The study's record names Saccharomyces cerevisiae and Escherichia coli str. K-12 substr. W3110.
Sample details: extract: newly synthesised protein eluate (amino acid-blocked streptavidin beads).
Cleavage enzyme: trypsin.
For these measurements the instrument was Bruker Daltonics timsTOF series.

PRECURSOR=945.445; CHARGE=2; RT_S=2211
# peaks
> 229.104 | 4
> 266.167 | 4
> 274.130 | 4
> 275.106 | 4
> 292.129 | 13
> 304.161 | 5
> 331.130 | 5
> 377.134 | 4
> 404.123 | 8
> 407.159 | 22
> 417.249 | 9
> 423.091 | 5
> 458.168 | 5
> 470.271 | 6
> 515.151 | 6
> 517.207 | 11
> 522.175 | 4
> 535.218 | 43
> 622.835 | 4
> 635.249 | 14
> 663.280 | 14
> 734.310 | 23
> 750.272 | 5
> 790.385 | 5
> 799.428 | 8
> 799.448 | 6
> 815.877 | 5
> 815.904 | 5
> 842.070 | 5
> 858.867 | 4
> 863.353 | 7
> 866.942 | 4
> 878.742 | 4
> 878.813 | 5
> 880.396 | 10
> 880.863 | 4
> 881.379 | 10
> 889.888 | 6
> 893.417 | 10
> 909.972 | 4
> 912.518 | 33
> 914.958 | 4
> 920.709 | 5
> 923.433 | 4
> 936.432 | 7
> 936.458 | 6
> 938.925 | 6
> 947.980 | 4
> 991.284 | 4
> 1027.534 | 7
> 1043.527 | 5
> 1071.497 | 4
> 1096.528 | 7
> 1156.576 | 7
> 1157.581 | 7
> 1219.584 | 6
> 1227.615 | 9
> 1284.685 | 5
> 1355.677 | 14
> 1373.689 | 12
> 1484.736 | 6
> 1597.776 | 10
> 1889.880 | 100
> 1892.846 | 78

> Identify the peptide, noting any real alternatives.
EAIRESLLDEAQGADC(cam)L (0.99)

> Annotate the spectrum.
292.13 (y(2)); 404.12 (int. GADC(cam)); 407.16 (y(3)); 470.27 (b(4)); 517.21 (y(5)-18); 535.22 (y(5)); 663.28 (y(6)); 734.31 (y(7)); 799.43 (b(7)); 863.35 (y(8)); 912.52 (b(8)); 936.43 (precursor-18^2+); 1027.53 (b(9)); 1156.58 (b(10)); 1157.58 (b(10) iso1); 1227.62 (b(11)); 1355.68 (b(12)); 1889.88 (precursor)

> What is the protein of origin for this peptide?
Delta-aminolevulinic acid dehydratase (hemB, P0ACB2, Escherichia coli), residues 228 to 244.

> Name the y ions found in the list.
y2, y3, y5, y6, y7 and y8.

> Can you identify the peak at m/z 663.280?
Peak m/z 663.280 -> y(6): the last 6 residues (QGADCL), charge 1+.